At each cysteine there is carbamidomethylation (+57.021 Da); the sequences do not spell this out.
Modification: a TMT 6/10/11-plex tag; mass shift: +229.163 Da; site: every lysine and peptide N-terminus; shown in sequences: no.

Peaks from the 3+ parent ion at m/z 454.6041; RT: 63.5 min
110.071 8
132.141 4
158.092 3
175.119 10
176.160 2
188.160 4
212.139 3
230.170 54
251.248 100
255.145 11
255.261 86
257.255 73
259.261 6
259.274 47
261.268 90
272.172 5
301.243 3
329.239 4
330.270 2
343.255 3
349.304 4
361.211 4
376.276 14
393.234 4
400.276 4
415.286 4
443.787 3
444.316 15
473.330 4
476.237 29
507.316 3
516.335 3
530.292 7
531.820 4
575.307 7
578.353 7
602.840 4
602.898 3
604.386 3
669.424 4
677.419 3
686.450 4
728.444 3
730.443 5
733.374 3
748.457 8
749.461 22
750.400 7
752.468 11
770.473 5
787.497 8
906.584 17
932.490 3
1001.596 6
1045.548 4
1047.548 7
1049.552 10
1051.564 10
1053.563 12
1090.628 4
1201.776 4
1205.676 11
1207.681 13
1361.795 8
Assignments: {"whole tag": 230.17, "b2": 476.24, "y2-17": 255.15, "y1": 175.12, "y5": 787.50, "precursor": 1361.80, "b3": 575.31, "y7": 1001.60, "y2": 272.17, "y5-17": 770.47, "y4-17": 669.42, "b1": 361.21, "y4": 686.45, "b6": 1090.63, "y6(2+)": 443.79, "y1-17": 158.09, "b5": 733.37}
Peptide call: MDVTGKPR
P(correct): 90%
Elemental formula: C53[13C]8H106N14[15N]2O16S; Theoretical neutral mass: 1360.7903 Da; Cleavages seen: 7 of 7; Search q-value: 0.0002; Protein's organism: Mytilus galloprovincialis; Order not shown by the fragments: none

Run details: The sample was sourced from Mytilus galloprovincialis. Digestion enzyme: trypsin. Which instrument? LTQ Orbitrap Elite.